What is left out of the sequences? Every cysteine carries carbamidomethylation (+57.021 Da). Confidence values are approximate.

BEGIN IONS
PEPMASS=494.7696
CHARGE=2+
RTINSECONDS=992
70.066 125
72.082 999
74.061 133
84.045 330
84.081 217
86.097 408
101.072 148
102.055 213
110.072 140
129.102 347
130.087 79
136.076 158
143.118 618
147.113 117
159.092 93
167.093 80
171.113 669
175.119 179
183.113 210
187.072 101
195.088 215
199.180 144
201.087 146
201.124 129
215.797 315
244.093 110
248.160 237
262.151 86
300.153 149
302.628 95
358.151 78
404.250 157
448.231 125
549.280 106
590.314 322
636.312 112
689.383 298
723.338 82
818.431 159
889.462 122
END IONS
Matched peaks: 147.11 -> y1 +K, 248.16 -> y2 +T, 404.25 -> y4 +GV, 590.31 -> y6 +GE, 689.38 -> y7 +V, 818.43 -> y8 +E, 889.46 -> y9 +A, 171.11 -> b2 +VA, 300.15 -> b3 +E, 129.10 -> y1-H2O, 130.09 -> y1-NH3, 143.12 -> a2, 183.11 -> internal-VT-H2O, 187.07 -> internal-GE, 201.09 -> internal-AE, 201.12 -> internal-VT, 244.09 -> internal-GEG, 72.08 -> V immonium, 74.06 -> T immonium, 84.05 -> E-H2O immonium, 84.08 -> K-NH3 immonium, 102.06 -> E immonium
Possible sequences:
- VAEVGEGVTK | very strong
Precursor error: +1.0 ppm
Explained intensity: 69%
Cleavages seen: 7 of 9
Organism: Echinococcus multilocularis
Observed mass: 987.525 Da
Order not fixed by the main ion series: G5-E6, G7-V8

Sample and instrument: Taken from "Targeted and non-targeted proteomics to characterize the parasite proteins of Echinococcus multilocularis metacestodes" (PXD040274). Taxonomy: Echinococcus multilocularis. Sample details: material: metacestode vesicle tissue; method: nanoLC C18, Q Exactive, data-dependent label-free. Enzyme: trypsin. The fragmentation method was HCD.